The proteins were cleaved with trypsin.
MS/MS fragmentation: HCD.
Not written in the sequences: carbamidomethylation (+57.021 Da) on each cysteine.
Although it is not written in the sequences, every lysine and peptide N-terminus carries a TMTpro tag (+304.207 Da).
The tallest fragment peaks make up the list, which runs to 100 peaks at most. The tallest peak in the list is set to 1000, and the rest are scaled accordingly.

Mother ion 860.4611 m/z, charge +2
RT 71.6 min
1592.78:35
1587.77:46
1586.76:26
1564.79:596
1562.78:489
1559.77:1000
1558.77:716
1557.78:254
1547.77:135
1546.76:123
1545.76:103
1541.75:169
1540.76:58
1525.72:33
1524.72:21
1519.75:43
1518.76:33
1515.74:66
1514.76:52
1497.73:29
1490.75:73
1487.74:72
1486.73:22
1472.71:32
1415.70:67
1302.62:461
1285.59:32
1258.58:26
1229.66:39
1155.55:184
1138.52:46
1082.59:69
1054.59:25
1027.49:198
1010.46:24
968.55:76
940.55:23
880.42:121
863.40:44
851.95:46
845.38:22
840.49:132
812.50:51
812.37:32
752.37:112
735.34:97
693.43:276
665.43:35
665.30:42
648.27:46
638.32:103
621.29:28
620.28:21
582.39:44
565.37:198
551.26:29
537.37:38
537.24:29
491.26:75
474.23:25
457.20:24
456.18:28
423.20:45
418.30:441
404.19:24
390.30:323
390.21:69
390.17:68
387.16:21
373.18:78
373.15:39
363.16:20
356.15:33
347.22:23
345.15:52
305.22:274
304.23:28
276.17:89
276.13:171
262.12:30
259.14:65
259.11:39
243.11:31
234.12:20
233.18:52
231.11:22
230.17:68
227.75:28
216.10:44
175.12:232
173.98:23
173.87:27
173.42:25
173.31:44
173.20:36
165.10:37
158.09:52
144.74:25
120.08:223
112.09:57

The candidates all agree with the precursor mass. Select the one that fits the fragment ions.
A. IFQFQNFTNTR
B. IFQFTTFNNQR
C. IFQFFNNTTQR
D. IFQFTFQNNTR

Which one? A, IFQFQNFTNTR.

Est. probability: 99%
Assignments:
- 112.09: imm. R-17
- 120.08: imm. F
- 158.09: y1-17
- 175.12: y1
- 259.14: y2-17
- 276.17: y2
- 305.22: cleaved tag
- 345.15: NFT-18 internal
- 363.16: NFT internal
- 373.18: y3-17
- 390.17: FQN internal
- 390.21: y3
- 390.30: a1
- 404.19: QFQ internal
- 418.30: b1
- 423.20: FQF internal
- 474.23: y4-17
- 491.26: y4
- 537.24: FQNF internal
- 537.37: a2
- 565.37: b2
- 621.29: y5-17
- 638.32: y5
- 665.43: a3
- 693.43: b3
- 735.34: y6-17
- 752.37: y6
- 812.50: a4
- 840.49: b4
- 851.95: prec-17^2
- 863.40: y7-17
- 880.42: y7
- 940.55: a5
- 968.55: b5
- 1010.46: y8-17
- 1027.49: y8
- 1054.59: a6
- 1082.59: b6
- 1138.52: y9-17
- 1155.55: y9
- 1229.66: b7
- 1285.59: y10-17
- 1302.62: y10